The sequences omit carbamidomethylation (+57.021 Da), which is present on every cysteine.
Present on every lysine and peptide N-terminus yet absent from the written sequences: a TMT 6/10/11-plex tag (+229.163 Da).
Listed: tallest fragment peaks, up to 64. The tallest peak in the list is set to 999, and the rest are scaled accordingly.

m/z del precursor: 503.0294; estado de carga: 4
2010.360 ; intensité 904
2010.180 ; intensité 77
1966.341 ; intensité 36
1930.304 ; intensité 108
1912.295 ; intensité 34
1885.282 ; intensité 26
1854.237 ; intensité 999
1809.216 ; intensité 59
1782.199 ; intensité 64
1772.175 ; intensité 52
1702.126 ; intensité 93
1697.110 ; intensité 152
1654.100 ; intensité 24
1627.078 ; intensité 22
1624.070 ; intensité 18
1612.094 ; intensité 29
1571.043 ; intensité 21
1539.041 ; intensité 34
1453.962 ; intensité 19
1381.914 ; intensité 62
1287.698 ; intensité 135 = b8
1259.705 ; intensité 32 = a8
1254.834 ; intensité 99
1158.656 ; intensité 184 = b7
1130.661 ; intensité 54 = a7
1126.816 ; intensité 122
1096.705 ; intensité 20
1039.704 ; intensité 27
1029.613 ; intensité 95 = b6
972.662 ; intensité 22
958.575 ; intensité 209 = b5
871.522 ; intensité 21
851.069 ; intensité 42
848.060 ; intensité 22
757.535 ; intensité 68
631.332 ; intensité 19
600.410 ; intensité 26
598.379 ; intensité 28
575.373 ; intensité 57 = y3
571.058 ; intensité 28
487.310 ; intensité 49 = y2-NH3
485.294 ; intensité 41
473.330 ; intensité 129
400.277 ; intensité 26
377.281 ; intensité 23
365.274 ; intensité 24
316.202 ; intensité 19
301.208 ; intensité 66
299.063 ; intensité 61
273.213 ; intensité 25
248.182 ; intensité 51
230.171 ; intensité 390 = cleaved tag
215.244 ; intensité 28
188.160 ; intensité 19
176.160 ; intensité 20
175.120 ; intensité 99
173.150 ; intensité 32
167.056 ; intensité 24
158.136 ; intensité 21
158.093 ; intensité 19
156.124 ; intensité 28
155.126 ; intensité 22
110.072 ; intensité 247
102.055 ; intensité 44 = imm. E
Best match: QAKGDAEEM(ox)AQK 0.90
Formula: C76[13C]12H148N19[15N]3O28S; Matched intensity: 22%; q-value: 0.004; From protein: Band 4.1-like protein 2 (EPB41L2, O43491); Location: 124-135; Species: Homo sapiens; Observed mass: 2008.088 Da

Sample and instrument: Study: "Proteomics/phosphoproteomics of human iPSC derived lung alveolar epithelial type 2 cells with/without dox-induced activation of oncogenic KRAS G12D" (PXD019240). Sample from Homo sapiens. Recorded for this sample: strain: iPSC line with NKX2-1 GFP and SFTPC tdTomato reporters; material: iPSC-derived alveolar epithelial type 2 cells; genotype: doxycycline-inducible KRAS G12D in AAVS1; extract: whole proteome; tmt mix: doxycycline vs vehicle. Digestion enzyme: trypsin. The instrument used was Q Exactive HF-X. These are deconvoluted peaks, so an ion of higher charge, the precursor included, can appear at its 1+ m/z.